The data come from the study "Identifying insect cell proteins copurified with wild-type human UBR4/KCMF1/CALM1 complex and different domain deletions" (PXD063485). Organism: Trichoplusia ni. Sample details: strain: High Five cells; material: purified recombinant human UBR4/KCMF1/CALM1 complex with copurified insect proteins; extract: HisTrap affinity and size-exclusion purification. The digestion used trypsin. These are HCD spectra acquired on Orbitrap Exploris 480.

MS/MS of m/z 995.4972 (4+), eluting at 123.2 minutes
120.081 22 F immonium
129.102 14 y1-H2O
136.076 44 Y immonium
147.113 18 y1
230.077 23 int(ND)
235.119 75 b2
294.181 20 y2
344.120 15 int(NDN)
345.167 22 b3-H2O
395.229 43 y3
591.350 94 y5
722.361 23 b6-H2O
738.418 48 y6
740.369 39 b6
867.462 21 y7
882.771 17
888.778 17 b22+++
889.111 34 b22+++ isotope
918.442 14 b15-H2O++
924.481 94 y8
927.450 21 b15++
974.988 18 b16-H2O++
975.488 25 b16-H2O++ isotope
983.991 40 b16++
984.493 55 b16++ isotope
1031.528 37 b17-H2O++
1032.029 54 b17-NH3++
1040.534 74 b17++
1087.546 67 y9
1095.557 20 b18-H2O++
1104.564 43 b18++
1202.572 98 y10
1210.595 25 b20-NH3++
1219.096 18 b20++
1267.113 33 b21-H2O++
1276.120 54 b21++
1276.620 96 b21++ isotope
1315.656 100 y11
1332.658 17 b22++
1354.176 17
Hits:
1. HPQYLTPNQEFNIRDIIQNDNILDYGEFPVTFK 99%
Modifications: none; Chemical formula: C182H268N46O55; Precursor mass error: +0.2 ppm; Cleavages seen: 18 of 32; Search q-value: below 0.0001; Protein match: NFX1-type zinc finger-containing protein 1-like (LOC113498514, A0A7E5W1E6); Stretches of unproven order: H1-P2, Q3-T6, P7-D15, N19-D20, P29-V30